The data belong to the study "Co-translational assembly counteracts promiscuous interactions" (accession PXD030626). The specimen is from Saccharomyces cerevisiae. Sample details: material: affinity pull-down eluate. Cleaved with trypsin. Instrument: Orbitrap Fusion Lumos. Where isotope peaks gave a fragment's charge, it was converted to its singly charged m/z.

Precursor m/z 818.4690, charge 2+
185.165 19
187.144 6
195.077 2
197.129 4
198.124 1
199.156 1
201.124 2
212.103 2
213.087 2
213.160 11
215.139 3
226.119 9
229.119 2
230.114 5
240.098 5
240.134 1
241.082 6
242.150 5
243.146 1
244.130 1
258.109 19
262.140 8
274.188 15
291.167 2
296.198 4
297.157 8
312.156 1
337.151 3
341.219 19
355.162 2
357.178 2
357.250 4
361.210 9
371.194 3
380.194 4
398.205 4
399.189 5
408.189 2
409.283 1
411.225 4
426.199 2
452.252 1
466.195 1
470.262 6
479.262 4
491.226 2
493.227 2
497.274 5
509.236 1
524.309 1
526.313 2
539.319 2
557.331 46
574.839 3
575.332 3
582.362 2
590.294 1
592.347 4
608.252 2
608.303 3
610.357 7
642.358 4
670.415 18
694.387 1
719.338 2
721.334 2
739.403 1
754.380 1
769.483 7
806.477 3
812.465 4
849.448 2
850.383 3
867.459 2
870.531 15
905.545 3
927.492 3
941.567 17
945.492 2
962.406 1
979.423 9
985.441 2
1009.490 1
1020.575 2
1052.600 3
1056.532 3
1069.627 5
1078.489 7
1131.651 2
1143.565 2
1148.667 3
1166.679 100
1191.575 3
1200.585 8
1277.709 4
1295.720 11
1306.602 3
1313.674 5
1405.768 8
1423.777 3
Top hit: VIQEPQATVLPVVDK
Confidence: 0.99
Calculated mass: 1634.9243 Da
Precursor error: -0.5 ppm
Intensity explained: 72%
Measured neutral mass: 1634.923 Da
Order taken from the database: V1-I2, P11-V12, D14-K15
Ion assignments:
  1166.68 y11
  557.33 y5
  258.11 int QE
  341.22 b3
  185.17 a2
  670.42 y6
  941.57 y9
  870.53 y8
  213.16 b2
  1295.72 y12
  226.12 int PQ
  361.21 y3
  297.16 int PQA
  262.14 y2
  1405.77 y13-H2O
  769.48 y7
  610.36 int PQATVL
  470.26 b4
  230.11 int QE-CO
  242.15 int IQ
  1069.63 y10
  240.10 int QE-H2O
  497.27 int PQATV
  398.21 int PQAT
  411.23 int PVVD
  197.13 int PV
  1277.71 y12-H2O
  296.20 int PVV
  1423.78 y13
  575.33 y11-NH3++
  337.15 int QEP-H2O
  371.19 int IQE
  574.84 y11-H2O++
  1052.60 y10-NH3
  1148.67 y11-H2O
  355.16 int QEP
  539.32 y5-H2O
  426.20 int EPQA
  201.12 int TV
  867.46 b8
  849.45 b8-H2O
  526.31 y10-H2O++
  198.12 int PQ-CO
  244.13 y2-H2O
  409.28 int VLPV
  452.25 b4-H2O